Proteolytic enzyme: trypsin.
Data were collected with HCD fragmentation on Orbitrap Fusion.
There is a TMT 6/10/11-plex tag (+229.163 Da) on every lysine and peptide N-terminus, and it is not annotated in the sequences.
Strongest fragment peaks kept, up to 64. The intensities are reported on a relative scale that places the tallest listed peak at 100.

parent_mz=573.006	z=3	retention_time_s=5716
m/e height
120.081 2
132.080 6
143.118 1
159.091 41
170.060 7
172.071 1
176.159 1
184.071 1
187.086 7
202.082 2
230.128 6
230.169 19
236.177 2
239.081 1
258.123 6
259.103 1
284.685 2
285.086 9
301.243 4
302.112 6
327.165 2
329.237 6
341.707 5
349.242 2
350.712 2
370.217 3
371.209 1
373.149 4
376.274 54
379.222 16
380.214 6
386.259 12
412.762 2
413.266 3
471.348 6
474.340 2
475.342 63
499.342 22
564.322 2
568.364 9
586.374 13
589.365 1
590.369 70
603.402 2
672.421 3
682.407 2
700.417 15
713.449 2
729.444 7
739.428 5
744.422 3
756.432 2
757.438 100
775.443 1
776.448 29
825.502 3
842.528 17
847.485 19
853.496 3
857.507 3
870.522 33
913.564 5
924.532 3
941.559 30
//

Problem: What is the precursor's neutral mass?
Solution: 1715.996 Da, found by subtracting 1.00728 from the m/z and multiplying the difference by 3.

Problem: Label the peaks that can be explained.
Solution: 376.27 y1; 475.34 y2; 590.37 y3; 776.45 y4; 847.49 y5; 329.24 b1; 386.26 b2; 499.34 b3; 586.37 b4; 700.42 b5; 757.44 b6; 870.52 b7; 941.56 b8; 380.21 y4-NH3^2; 568.36 b4-H2O; 682.41 b5-H2O; 739.43 b6-H2O; 853.50 b7-NH3; 924.53 b8-NH3; 301.24 a1; 471.35 a3; 672.42 a5; 729.44 a6; 842.53 a7; 913.56 a8; 172.07 int(NG); 184.07 int(SN-H2O); 202.08 int(SN); 230.13 int(AW-CO); 258.12 int(AW); 259.10 int(SNG); 302.11 int(WD); 371.21 int(LAW); 373.15 int(AWD); 159.09 imm W; 230.17 cleaved tag

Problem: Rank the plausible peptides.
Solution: VGISNGLAWDVK
How sure: very strong

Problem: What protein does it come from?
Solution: Regucalcin (smp-30, H8F4T3), residues 159 to 170.

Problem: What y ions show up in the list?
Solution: y1, y2, y3, y4 and y5.

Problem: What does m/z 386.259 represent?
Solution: The ion at m/z 386.259 is b2, corresponding to the first 2 residues (VG), charge 1+.